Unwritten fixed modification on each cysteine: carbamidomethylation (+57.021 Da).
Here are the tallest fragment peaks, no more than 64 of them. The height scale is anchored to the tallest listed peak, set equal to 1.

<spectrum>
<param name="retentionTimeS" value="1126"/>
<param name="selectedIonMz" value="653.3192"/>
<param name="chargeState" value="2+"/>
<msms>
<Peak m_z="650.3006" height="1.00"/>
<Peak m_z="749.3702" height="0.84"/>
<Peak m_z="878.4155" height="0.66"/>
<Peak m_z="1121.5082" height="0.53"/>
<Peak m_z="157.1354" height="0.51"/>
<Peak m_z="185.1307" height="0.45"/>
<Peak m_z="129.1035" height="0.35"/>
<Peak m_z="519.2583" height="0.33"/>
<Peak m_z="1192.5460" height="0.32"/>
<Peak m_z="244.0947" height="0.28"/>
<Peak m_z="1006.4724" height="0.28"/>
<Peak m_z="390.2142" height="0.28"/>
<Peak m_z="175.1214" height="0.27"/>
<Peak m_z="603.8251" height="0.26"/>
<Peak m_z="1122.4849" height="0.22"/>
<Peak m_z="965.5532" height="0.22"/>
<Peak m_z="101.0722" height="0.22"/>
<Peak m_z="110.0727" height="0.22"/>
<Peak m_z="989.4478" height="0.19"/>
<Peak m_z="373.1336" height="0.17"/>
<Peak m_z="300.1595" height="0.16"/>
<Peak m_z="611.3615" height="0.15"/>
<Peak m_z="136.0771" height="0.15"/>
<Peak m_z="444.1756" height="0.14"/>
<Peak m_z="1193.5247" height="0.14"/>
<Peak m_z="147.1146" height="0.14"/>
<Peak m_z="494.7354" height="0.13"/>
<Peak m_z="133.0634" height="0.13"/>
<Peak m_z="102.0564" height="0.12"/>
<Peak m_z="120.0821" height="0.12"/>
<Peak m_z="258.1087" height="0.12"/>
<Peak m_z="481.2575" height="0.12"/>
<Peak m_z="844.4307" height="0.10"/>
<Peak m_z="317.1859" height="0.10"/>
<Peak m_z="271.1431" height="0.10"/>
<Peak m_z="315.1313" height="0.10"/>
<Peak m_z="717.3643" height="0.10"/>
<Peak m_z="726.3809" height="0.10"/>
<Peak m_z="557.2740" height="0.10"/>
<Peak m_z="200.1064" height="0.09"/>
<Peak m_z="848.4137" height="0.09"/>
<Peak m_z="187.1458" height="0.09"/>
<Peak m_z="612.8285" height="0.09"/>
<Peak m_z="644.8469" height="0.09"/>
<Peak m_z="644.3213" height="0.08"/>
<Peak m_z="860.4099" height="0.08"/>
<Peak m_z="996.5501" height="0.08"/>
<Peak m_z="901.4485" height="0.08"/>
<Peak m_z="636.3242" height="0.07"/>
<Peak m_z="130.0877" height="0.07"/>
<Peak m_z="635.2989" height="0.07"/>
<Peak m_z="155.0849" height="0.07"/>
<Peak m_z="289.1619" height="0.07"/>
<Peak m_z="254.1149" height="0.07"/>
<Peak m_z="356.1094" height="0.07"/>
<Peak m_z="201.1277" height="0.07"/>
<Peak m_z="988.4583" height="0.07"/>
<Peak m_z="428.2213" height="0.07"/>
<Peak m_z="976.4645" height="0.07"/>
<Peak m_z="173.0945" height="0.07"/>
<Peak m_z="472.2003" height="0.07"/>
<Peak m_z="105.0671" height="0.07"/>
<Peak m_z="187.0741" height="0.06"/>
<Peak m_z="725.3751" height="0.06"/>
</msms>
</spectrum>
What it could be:
#1 IADQEVMETNR	99%
Formula: C52H88N16O21S | Precursor error: +15.9 ppm | Intensity explained: 61% | Bond coverage: 10 of 10 | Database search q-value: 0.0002 | Source protein: Pinin (PNN, Q9H307) | Location: 400-410 | Precursor neutral mass: 1304.624 Da | Order not shown by the fragments: none
Annotated peaks:
- 175.12: y1 +R
- 289.16: y2 +N
- 390.21: y3 +T
- 519.26: y4 +E
- 650.30: y5 +M
- 749.37: y6 +V
- 878.42: y7 +E
- 1006.47: y8 +Q
- 1121.51: y9 +D
- 1192.55: y10 +A
- 185.13: b2 +IA
- 300.16: b3 +D
- 428.22: b4 +Q
- 860.41: y7-H2O
- 988.46: y8-H2O
- 989.45: y8-NH3
- 494.74: y8-H2O(2+)
- 157.14: a2
- 187.07: internal AD
- 244.09: internal DQ
- 315.13: internal ADQ
- 444.18: internal ADQE
- 101.07: imm Q
- 102.06: imm E

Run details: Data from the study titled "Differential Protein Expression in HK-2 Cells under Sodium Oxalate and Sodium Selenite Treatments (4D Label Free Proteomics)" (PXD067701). The sample under study is from Homo sapiens. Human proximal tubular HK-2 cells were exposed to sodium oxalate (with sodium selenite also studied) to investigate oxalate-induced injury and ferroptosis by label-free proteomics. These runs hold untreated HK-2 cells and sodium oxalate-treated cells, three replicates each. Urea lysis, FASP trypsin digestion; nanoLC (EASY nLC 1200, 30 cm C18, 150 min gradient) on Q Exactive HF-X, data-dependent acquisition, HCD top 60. Sample conditions: strain: HK-2; material: cells. Peptides were produced with trypsin as the protease. The fragmentation method was HCD.